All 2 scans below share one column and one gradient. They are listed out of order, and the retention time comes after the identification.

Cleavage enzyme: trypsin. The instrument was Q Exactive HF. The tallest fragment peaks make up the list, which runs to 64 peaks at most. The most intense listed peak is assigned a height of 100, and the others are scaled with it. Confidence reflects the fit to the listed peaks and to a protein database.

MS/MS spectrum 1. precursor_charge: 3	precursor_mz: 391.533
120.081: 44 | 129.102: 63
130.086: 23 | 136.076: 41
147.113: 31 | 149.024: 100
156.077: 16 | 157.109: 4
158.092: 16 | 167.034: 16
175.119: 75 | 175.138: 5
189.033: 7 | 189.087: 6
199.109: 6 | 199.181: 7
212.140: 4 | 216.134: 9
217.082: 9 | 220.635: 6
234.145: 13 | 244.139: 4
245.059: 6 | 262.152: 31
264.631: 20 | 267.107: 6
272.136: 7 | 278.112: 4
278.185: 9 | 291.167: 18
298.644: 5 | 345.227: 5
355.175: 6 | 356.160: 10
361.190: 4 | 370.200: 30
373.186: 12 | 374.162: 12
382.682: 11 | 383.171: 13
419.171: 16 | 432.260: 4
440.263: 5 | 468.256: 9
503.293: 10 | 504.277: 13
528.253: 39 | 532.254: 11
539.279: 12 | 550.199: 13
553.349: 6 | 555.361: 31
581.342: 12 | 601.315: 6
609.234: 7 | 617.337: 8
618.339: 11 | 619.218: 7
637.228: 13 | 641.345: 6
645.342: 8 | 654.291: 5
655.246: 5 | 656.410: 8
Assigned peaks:
175.119  y1 +R
262.152  y2 +S
528.253  y4 +HE
264.631  y4++
272.136  b2 +RD
419.171  b3 +M(ox)
532.254  b4 +I
645.342  b5 +I
157.109  y1-H2O
158.092  y1-NH3
373.186  y3-H2O
355.175  b3-CH4SO
468.256  b4-CH4SO
581.342  b5-CH4SO
244.139  a2
370.200  precursor-CH4SO+++
Hits:
  RDM(ox)IIHESR: near certain, 99%
tR = 7.0 min

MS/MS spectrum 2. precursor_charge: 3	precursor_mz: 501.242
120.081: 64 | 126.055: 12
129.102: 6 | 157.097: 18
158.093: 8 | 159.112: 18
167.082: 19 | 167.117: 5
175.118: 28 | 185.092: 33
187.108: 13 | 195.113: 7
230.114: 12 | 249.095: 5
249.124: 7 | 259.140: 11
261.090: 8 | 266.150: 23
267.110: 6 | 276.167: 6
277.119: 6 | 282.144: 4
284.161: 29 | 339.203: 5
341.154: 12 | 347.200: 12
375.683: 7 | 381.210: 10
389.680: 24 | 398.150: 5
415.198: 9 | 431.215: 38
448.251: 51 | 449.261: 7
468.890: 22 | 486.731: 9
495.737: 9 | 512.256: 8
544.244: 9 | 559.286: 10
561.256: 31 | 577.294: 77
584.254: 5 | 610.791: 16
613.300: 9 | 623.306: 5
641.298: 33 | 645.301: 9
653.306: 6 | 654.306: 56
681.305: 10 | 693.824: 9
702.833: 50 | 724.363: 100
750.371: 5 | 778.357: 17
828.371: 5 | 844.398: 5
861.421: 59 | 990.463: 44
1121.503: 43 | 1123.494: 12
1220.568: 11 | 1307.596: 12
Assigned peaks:
175.118  y1 +R
276.167  y2 +T
347.200  y3 +A
448.251  y4 +T
577.294  y5 +E
724.363  y6 +F
861.421  y7 +H
431.215  y7++
990.463  y8 +E
495.737  y8++
1121.503  y9 +M
561.256  y9++
1220.568  y10 +V
610.791  y10++
1307.596  y11 +S
654.306  y11++
702.833  y12++ +P
468.890  y12+++
195.113  b2 +PP
282.144  b3 +S
381.210  b4 +V
512.256  b5 +M
641.298  b6 +E
778.357  b7 +H
389.680  b7++
158.093  y1-NH3
259.140  y2-NH3
559.286  y5-H2O
844.398  y7-NH3
486.731  y8-H2O++
645.301  y11-H2O++
693.824  y12-H2O++
167.117  a2
613.300  a6
157.097  int PS-CO
159.112  int SV-CO
167.082  int PS-H2O
185.092  int PS
187.108  int SV
249.124  int FE-CO
261.090  int ME
266.150  int PSV-H2O
267.110  int EH
277.119  int FE
284.161  int PSV
398.150  int MEH
415.198  int PSVM
544.244  int PSVME
681.305  int PSVMEH
120.081  imm. F
Hits:
  PPSVMEHFETATR: near certain, 99%
tR = 83.7 min